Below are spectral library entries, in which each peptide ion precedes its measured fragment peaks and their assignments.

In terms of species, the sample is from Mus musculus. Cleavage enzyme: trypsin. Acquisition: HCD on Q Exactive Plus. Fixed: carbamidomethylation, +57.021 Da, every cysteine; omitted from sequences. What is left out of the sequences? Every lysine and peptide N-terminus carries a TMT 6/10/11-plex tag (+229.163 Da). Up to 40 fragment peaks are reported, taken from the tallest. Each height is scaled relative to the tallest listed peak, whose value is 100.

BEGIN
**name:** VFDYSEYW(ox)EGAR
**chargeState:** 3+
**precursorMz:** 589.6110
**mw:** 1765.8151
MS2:
102.06 | 14 imm(E),
107.05 | 6,
116.07 | 3,
119.05 | 5,
120.08 | 5 imm(F),
136.08 | 100 imm(Y),
157.08 | 4,
158.06 | 3,
158.09 | 9 y1-NH3,
159.09 | 4 imm(W),
175.09 | 10,
175.12 | 18 y1,
185.07 | 4,
199.07 | 6 internal-SE-H2O,
217.08 | 4 internal-SE,
230.17 | 21 tag ion,
247.11 | 3,
268.14 | 3,
286.12 | 4,
286.15 | 3 y3-NH3,
301.24 | 9 a1,
303.18 | 20 y3,
308.64 | 10 y5-H2O(2+),
314.11 | 4,
329.24 | 17 b1,
376.27 | 7,
414.21 | 4 y4-H2O,
432.22 | 19 y4,
476.31 | 8 b2,
591.33 | 53 b3,
616.28 | 12 y5-H2O,
634.29 | 12 y5,
726.40 | 3 a4,
754.40 | 11 b4,
797.36 | 9 y6,
823.42 | 9 b5-H2O,
841.43 | 7 b5,
926.40 | 4 y7,
942.47 | 4 a6,
970.47 | 9 b6
END
How sure: fairly confident, 90%